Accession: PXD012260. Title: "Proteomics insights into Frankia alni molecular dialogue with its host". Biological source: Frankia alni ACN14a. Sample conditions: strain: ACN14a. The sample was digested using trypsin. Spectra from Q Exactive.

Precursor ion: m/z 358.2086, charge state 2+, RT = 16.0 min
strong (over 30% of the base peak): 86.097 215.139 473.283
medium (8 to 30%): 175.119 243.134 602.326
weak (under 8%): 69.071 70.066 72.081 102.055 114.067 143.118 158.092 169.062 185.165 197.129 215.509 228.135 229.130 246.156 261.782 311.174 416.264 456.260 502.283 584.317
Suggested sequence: IEGGIAR (99%)
PTMs: none; Molecular formula: C30H54N10O10; Precursor mass error: +0.3 ppm; Matched intensity: 93%; Cleavages seen: 5 of 6; Source protein: ATP synthase subunit b (atpF, Q0RDB0); Order not shown by the fragments: G4-I5
Ions assigned: {"immonium L/I": 86.097, "immonium E": 102.055, "y_1-NH3": 158.092, "y_1": 175.119, "a_2": 215.139, "int. GGI": 228.135, "y_2-NH3": 229.130, "b_2": 243.134, "y_2": 246.156, "y_4": 416.264, "y_5-NH3": 456.260, "y_5": 473.283, "y_6-H2O": 584.317, "y_6": 602.326}